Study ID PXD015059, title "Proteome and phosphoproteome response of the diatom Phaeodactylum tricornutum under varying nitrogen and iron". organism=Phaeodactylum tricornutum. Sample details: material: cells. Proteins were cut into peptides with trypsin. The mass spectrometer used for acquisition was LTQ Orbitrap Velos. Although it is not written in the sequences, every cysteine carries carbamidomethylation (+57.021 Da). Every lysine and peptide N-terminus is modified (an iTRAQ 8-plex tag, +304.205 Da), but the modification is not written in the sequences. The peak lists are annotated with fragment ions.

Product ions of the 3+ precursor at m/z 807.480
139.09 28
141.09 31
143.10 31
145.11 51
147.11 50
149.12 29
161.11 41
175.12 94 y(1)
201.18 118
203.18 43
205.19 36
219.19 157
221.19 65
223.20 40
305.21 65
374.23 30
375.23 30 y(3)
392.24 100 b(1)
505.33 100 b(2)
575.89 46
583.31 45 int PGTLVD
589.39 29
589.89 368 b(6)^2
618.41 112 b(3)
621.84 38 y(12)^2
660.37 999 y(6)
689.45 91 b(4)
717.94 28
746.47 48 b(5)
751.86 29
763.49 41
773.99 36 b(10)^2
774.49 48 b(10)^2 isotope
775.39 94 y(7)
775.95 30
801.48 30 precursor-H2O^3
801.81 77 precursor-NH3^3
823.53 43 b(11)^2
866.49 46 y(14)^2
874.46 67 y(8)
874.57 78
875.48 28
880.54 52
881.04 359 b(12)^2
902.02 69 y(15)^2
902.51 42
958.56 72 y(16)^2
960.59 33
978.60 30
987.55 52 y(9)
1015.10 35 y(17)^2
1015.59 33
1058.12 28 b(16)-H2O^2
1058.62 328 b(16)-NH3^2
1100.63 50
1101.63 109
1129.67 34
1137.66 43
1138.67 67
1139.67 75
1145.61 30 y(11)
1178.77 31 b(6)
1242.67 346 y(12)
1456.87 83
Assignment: SLLAGKPGTLVDPSTSIR - 99%
Calculated mass: 2419.4260 Da; Bond coverage: 13 of 17; Source protein: Myosin 29 (C6JVY2); Position in protein: 1972-1989; Protein's organism: Phaeodactylum tricornutum; Precursor neutral mass: 2419.418 Da; Stretches of unproven order: G8-T9, P13-T15, S16-I17